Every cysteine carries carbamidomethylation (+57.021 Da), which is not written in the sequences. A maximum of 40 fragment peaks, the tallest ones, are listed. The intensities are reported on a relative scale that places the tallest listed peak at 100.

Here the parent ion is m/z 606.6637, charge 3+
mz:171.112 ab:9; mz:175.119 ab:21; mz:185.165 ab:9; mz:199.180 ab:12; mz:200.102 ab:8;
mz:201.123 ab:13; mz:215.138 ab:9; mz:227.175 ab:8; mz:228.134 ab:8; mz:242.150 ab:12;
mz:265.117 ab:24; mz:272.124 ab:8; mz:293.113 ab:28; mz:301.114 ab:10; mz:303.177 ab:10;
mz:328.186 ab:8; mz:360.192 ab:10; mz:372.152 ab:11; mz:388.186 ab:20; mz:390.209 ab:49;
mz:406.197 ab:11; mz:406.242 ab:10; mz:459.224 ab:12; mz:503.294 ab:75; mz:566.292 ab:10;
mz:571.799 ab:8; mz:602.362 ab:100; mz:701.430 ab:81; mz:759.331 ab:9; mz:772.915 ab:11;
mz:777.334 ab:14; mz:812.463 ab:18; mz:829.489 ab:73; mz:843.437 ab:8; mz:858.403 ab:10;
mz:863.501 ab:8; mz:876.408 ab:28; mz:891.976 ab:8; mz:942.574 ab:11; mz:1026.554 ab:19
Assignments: 175.119 = y1 +R; 303.177 = y2 +Q; 390.209 = y3 +S; 503.294 = y4 +L; 602.362 = y5 +V; 701.430 = y6 +V; 829.489 = y7 +Q; 942.574 = y8 +I; 293.113 = b2 +EY; 406.197 = b3 +I; 777.334 = b7; 876.408 = b8 +V; 812.463 = y7-17; 406.242 = y7-18(2+); 388.186 = b3-18; 459.224 = b4-18; 759.331 = b7-18; 858.403 = b8-18; 265.117 = a2; 200.102 = internal AQ; 201.123 = internal LS; 228.134 = internal QV; 242.150 = internal IQ; 272.124 = internal GDV; 301.114 = internal QGD; 328.186 = internal DVI; 372.152 = internal AQGD
ID: EYIAQGDVIQVVLSQR - secure
Chemical formula: C80H132N22O26
Theoretical neutral mass: 1816.9683 Da
Error: +0.5 ppm
Bond coverage: 11 of 15
Protein match: Anthranilate synthase component 1 (trpE, O66849)
Taxon: Aquifex aeolicus
Stretches of unproven order: E1-Y2, A4-D7

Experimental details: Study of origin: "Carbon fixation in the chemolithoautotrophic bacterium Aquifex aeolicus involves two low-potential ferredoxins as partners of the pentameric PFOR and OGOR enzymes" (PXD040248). Taxon: Aquifex aeolicus. Recorded for this sample: strain: VF5; material: cells; medium: SME mineral medium with thiosulfate under H2/CO2; time: late exponential phase; extract: total protein extract (5% SDS), S-Trap digestion. The digesting enzyme was trypsin. MS instrument: Q Exactive | fragmentation: HCD.